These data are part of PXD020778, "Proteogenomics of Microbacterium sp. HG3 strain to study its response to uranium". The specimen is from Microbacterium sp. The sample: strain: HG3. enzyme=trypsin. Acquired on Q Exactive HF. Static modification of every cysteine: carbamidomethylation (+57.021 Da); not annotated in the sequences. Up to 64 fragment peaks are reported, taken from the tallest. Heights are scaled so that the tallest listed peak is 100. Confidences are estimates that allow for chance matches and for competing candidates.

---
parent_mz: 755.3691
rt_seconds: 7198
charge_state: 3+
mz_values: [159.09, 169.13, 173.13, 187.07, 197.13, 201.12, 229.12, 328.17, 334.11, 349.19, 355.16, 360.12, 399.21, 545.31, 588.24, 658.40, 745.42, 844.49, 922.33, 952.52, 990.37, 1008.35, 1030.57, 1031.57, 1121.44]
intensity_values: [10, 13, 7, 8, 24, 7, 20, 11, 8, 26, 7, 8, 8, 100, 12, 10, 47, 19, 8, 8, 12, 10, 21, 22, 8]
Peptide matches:
1. MSDPDM(ox)IDSIIDAVSIPVMAK | likely, 80%
2. M(ox)SDPDMIDSIIDAVSIPVMAK | long shot, 10%
Positional isomers that this scan does not fully resolve.
Protein: Pyridoxal 5'-phosphate synthase subunit PdxS (pdxS, A0AAD3X558)
Position in protein: 64-84
Measured neutral mass: 2263.085 Da
Fragment annotation for the first candidate:
  349.19 y3+
  545.31 y5+
  658.40 y6+
  745.42 y7+
  844.49 y8+
  1030.57 y10+
  334.11 b3+
  1008.35 b9+
  1121.44 b10+
  201.12 y2-NH3+
  990.37 b9-H2O+
  169.13 int. PV-CO
  187.07 int. DA
  197.13 int. PV
  229.12 int. ID
  328.17 int. PVM
  360.12 int. PDM(ox)
  399.21 int. PVMA
  588.24 int. PDM(ox)ID
  1031.57 y10+ M+1